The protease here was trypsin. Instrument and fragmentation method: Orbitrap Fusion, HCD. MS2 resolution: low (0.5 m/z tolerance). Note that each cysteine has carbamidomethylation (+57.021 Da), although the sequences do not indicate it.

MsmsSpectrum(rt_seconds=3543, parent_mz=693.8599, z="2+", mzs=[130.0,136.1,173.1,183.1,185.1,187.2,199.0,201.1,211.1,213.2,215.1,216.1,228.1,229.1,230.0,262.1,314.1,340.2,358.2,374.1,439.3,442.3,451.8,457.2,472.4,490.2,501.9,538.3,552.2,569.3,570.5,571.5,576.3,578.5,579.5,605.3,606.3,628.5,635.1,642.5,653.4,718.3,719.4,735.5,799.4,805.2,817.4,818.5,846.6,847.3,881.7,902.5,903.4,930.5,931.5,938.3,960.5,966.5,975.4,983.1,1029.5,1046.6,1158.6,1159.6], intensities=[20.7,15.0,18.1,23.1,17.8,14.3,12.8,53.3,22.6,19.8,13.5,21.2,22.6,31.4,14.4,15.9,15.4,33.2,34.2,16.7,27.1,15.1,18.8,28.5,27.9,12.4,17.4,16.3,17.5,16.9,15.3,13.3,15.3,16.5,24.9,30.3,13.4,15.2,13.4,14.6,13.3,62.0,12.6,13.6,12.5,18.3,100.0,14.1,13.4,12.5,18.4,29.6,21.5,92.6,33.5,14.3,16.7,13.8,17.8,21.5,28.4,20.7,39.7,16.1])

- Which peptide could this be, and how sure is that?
  EVEVLVLDEADR (firm, 99%)

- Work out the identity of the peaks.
  * 490.2 = y4
* 605.3 = y5 +D
* 718.3 = y6 +L
* 817.4 = y7 +V
* 930.5 = y8 +L
* 1029.5 = y9 +V
* 1158.6 = y10 +E
* 229.1 = b2 +EV
* 358.2 = b3 +E
* 457.2 = b4 +V
* 799.4 = y7-H2O
* 211.1 = b2-H2O
* 340.2 = b3-H2O
* 439.3 = b4-H2O
* 552.2 = b5-H2O
* 201.1 = a2
* 606.3 = y5 isotope
* 719.4 = y6 isotope
* 818.5 = y7 isotope
* 931.5 = y8 isotope
* 1159.6 = y10 isotope

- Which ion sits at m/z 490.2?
  Peak at m/z 490.2, assigned y4: the last 4 residues (EADR), charge 1+.

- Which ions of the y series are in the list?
  y4, y5, y6, y7, y8, y9 and y10.

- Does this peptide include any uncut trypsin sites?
  Missed sites: 0.